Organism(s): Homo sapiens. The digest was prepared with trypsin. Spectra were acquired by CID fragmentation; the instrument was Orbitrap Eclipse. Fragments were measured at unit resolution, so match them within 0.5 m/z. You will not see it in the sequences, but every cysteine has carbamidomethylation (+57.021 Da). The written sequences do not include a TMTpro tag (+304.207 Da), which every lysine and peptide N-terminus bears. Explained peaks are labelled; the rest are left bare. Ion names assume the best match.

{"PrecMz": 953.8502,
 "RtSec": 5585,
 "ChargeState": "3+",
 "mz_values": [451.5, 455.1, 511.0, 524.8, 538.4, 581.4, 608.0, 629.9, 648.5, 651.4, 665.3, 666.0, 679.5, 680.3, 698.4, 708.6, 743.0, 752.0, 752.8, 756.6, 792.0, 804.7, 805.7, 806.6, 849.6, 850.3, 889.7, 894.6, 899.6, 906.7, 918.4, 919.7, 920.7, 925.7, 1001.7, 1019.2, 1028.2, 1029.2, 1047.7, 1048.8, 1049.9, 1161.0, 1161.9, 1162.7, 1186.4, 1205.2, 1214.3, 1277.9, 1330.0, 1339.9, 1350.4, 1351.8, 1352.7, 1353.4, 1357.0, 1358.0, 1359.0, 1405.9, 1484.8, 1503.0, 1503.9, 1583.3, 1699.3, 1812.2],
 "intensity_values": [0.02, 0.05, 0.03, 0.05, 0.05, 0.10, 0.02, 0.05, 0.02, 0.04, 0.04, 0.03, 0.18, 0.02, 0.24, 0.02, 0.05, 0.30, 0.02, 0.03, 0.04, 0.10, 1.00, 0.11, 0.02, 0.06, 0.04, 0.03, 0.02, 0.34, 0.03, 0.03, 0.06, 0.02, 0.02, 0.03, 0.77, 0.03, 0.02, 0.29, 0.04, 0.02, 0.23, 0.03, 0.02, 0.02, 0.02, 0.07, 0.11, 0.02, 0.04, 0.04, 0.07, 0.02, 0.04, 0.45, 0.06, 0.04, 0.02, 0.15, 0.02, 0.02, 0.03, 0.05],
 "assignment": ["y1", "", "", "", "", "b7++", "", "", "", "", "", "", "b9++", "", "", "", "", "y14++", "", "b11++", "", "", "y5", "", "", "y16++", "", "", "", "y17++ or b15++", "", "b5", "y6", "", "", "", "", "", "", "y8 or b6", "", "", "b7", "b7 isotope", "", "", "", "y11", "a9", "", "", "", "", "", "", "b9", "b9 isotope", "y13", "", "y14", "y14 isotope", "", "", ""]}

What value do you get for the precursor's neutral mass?
M = (m/z − 1.00728) × 3 = 2858.529 Da.

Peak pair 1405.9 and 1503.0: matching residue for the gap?
They sit 97.1 apart, and that matches proline (P) (residue mass 97.1).

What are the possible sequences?
RESELELPVPGAGGDGADPGLSK, 99%

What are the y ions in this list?
y1, y5, y6, y11, y13, y14 and y16.